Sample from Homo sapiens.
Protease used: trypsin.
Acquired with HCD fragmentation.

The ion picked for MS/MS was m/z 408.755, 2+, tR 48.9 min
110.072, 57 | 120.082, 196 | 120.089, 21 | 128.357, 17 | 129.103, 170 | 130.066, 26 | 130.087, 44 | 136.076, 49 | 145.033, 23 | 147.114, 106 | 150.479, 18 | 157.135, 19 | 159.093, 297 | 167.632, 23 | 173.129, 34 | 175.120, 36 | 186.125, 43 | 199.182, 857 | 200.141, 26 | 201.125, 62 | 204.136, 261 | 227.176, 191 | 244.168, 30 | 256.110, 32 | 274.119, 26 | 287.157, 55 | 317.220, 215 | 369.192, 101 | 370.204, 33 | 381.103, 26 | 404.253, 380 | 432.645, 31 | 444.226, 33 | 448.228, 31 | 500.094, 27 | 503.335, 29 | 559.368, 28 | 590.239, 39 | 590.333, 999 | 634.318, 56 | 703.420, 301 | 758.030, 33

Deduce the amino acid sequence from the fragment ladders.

The precursor ion (m/z 408.755, charge 2+) has a neutral mass of 815.495 Da.

Take water plus a proton (19.018) as the start and read the y series from the C-terminus:
y1 147.114: +128.096 = K
y2 204.136: +57.022 = G
y3 317.220: +113.084 = L/I
y4 404.253: +87.033 = S
y5 590.333: +186.080 = W
y6 703.420: +113.087 = L/I
Remainder from the last y ion to MH+: 113.08 = L/I

For the matched peptide, LLWSLGK, the calculated mass is 815.491 Da. The mass differences alone cannot distinguish L from I.

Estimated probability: 99%
Fragment matches: 147.114 y1; 204.136 y2; 317.220 y3; 404.253 y4; 590.333 y5; 703.420 y6; 227.176 b2; 129.103 y1-H2O; 130.087 y1-NH3; 186.125 y2-H2O; 287.157 y5-NH3++; 199.182 a2; 173.129 int(SL-CO); 201.125 int(SL); 256.110 int(WS-H2O); 274.119 int(WS); 444.226 int(WSLG); 159.093 immonium W